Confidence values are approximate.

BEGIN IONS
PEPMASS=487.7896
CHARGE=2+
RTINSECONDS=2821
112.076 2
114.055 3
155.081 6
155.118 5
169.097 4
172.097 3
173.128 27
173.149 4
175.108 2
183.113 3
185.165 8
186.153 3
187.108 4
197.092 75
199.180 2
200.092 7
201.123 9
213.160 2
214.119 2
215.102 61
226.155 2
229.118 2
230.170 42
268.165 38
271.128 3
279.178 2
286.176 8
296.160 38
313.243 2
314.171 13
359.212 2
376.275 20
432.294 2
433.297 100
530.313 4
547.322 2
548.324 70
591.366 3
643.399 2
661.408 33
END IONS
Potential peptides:
1. [Acetyl]-ATVIDGK[TMT6plex] (prob. 99%)
Mods: acetylation on the N-terminus and a TMT 6/10/11-plex tag on K7
Chemical formula: C40[13C]4H76N9[15N]O14
Precursor error: -0.1 ppm
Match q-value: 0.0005
Residues whose order the peaks leave open: none
Interpreted peaks: {"376.275": "y1", "433.297": "y2", "548.324": "y3", "661.408": "y4", "114.055": "b1", "215.102": "b2", "314.171": "b3", "530.313": "y3-H2O", "643.399": "y4-H2O", "197.092": "b2-H2O", "296.160": "b3-H2O", "187.108": "a2", "286.176": "a3", "173.128": "int(TV-CO)", "183.113": "int(TV-H2O)", "185.165": "int(VI-CO)", "201.123": "int(TV)", "213.160": "int(VI)", "229.118": "int(ID)", "230.170": "intact tag"}

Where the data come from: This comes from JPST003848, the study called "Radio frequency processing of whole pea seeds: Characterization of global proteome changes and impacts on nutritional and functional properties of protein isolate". The sample analysed here came from Lathyrus oleraceus subsp. oleraceus. The protease here was trypsin. For these measurements the instrument was Q Exactive and fragmentation was done by HCD.